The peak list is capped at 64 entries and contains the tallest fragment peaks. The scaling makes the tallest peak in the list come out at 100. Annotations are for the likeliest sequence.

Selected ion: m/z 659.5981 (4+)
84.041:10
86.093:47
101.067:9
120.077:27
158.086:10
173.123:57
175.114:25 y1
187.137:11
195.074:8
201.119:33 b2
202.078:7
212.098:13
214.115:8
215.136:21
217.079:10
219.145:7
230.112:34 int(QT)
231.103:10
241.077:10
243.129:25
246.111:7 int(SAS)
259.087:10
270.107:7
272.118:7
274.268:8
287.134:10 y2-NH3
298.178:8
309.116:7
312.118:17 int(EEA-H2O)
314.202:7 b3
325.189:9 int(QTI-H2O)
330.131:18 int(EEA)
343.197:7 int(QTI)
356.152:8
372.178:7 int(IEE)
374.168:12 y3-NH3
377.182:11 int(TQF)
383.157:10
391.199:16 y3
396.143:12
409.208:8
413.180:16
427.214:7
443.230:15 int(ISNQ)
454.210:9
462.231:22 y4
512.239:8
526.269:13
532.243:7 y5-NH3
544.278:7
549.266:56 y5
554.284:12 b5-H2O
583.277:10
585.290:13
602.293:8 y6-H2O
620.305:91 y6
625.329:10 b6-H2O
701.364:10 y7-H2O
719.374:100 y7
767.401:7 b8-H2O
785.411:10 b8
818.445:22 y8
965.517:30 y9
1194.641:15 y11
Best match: SIIEEAAAISNQTITQFVVASASER (confident, 99%)
Monoisotopic mass: 2634.3501 Da
Precursor mass error: +5.0 ppm
Backbone bonds with an ion: 12 of 24
Measured neutral mass: 2634.363 Da

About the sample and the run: Phosphoproteomic-style LC-MS/MS runs of what is probably Klebsiella pneumoniae, with peptides enriched by hydroxy acid-modified metal oxide chromatography (HAMMOC). Runs include enriched samples, a precipitate fraction and a magA-labelled sample set, each in duplicate. The enzyme used for digestion was trypsin.